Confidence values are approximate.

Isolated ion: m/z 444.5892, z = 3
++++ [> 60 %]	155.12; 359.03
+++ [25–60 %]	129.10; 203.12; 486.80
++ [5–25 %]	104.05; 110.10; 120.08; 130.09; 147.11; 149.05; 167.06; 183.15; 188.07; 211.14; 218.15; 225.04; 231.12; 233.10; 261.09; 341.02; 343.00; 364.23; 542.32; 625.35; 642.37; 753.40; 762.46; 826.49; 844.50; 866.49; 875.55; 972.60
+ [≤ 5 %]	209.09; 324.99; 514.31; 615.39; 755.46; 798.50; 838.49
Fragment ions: 147.11: y1, 218.15: y2, 615.39: y5, 762.46: y6, 875.55: y7, 972.60: y8, 486.80: y8++, 231.12: b2, 129.10: y1-H2O, 130.09: y1-NH3, 542.32: y9-H2O++, 203.12: a2, 514.31: internal PLFR, 642.37: internal PLFRQ, 755.46: internal PLFRQL, 104.05: Imm-M, 120.08: Imm-F
Peptide call: VMEPLFRQLAK
Estimated confidence: firm
Alternative assignments: none close
Modified residues: none | Precursor mass error: +2.0 ppm | Bond coverage: 7 of 10 | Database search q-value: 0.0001 | Source protein: Serine/threonine-protein phosphatase 2A 56 kDa regulatory subunit (Ppp2r5d, Q7TNL5) | Taxon: Mus musculus | Precursor neutral mass: 1330.746 Da

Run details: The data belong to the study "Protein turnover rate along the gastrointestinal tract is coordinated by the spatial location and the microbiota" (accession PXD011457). Sample from Mus musculus. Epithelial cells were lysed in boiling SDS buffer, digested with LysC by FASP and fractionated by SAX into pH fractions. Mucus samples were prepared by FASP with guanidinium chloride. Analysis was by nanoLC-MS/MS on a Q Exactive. Sample details: fraction: SAX fraction pH 11. Dissociation method: HCD.